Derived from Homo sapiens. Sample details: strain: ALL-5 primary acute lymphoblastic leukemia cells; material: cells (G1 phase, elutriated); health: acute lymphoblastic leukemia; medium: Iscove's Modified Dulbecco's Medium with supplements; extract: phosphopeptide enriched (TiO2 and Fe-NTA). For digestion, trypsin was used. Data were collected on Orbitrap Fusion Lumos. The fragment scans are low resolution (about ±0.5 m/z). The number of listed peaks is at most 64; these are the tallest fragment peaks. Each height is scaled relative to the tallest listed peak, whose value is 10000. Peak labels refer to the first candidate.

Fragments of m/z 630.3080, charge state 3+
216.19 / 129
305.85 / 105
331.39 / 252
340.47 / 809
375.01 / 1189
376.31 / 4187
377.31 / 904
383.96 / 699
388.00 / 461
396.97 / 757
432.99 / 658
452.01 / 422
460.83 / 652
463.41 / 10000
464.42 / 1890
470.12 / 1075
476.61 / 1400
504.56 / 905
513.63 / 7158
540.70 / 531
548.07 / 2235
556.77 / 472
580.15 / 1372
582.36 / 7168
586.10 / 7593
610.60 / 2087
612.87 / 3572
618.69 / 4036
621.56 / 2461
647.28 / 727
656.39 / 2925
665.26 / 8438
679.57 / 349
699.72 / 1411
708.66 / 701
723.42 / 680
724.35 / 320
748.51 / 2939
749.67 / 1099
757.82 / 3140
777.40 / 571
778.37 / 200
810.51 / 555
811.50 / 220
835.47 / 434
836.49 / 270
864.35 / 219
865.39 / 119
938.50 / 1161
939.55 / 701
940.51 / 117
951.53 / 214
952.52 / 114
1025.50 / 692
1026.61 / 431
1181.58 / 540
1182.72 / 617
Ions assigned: y1 +K[TMT6plex] 376.31, y2 +S 463.41, y3 +F 610.60, y4 +S[Phospho] 777.40, y5 +S 864.35, y5 2+ 432.99, y6 +S 951.53, y6 2+ 476.61, b1 +[TMT6plex]-T 331.39, b5 723.42, b6 +S 810.51, b7 +Q 938.50, b7 2+ 470.12, b8 +S 1025.50, b8 2+ 513.63, b9 2+ +S 556.77, b12 2+ +S[Phospho]FS 757.82, y4-H3PO4 679.57, y4-H3PO4 2+ 340.47, y5-H3PO4 2+ 383.96, b6-H2O 2+ 396.97, b7-H2O 2+ 460.83, b8-H2O 2+ 504.56, b9-H2O 2+ 548.07, b10-H3PO4 1181.58, b11-H3PO4 2+ 665.26, b12-H3PO4 2+ 708.66, b12-H2O 2+ 748.51, y1 isotope 377.31, y2 isotope 464.42, b5 isotope 724.35, y4 isotope 778.37, b6 isotope 811.50, y5 isotope 865.39, b7 isotope 939.55, y6 isotope 952.52, b8 isotope 1026.61
Best candidate: [TMT6plex]-TFGSTSQSSS[Phospho]FSK[TMT6plex], 95%
Modified residues: a TMT 6/10/11-plex tag on the N-terminus, phosphorylation on S10 and a TMT 6/10/11-plex tag on K13
Chemical formula: C73[13C]8H128N17[15N]2O30P
Precursor error: +0.0 ppm
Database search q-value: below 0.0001
Protein match: Zinc finger protein 644 (ZNF644, Q9H582)
Species: Homo sapiens
Order taken from the database: F2-T5